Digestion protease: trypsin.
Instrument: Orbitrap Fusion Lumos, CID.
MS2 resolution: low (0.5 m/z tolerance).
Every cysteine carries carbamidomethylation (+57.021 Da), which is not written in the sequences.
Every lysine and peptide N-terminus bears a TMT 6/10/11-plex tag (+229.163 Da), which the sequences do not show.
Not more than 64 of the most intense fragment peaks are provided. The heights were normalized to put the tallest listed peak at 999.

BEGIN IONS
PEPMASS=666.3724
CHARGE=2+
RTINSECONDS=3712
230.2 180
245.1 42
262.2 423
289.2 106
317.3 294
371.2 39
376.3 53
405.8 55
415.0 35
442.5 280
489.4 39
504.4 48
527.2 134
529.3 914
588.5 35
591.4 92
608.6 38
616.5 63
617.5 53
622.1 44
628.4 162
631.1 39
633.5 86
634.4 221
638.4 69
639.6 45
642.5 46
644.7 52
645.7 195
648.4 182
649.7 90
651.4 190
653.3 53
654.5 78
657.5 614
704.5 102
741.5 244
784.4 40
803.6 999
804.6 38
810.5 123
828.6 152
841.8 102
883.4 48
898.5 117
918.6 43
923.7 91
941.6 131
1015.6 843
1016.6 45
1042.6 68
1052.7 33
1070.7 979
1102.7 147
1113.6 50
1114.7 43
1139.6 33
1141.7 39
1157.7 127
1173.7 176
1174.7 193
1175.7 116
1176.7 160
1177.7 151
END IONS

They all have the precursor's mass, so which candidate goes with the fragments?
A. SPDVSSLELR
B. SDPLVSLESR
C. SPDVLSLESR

Option: C; peptide: SPDVLSLESR. Count the b and y ions that match: 9 for A, 13 for B and 15 for C.

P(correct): 0.99
Marked peaks:
y2-NH3: 245.1
y2: 262.2
a1: 289.2
b1: 317.3
y4: 504.4
b3: 529.3
y5: 591.4
b4: 628.4
p-H2O^2: 657.5
y6: 704.5
b5: 741.5
y7: 803.6
y7 M+1: 804.6
b6-H2O: 810.5
b6: 828.6
y8: 918.6
b7-H2O: 923.7
b7: 941.6
y9: 1015.6
y9 M+1: 1016.6
a8: 1042.6
b8-H2O: 1052.7
b8: 1070.7
b9-H2O: 1139.6
b9: 1157.7